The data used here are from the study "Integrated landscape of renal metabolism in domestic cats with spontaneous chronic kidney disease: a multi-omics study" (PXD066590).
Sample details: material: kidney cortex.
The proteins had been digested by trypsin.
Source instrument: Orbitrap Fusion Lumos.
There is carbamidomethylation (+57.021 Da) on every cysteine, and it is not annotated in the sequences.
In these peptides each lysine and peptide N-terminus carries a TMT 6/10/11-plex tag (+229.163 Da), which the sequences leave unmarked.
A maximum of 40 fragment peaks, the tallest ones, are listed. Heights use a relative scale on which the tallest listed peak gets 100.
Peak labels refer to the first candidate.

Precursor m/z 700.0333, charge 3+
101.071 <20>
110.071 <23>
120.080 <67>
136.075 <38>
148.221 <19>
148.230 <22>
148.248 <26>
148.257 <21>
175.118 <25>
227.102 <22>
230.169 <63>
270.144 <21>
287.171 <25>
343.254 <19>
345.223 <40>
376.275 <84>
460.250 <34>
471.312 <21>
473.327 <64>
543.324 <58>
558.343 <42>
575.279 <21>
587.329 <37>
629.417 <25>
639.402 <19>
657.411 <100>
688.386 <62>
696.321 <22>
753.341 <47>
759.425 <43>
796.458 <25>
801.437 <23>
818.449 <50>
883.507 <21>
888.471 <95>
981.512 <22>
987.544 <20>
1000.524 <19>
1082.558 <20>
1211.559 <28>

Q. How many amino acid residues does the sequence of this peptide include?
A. Peptide length = 16 residues.

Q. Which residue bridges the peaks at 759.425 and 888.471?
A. Gap of 129.046 observed, consistent with residue mass 129.043 for glutamate (E).

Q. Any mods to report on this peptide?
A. None.

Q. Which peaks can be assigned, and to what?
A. 175.118 (y1 +R), 543.324 (y5), 818.449 (y7 +FQ), 981.512 (y8 +Y), 1082.558 (y9 +T), 343.254 (b1 +L), 688.386 (b4 +MVD), 759.425 (b5 +A), 888.471 (b6 +E), 101.071 (immonium Q), 120.080 (immonium F), 136.075 (immonium Y), 230.169 (intact tag)

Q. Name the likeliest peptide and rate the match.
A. LMVDAEQTYFQPAISR
Estimated probability: 99%
Lower-ranked matches: n/a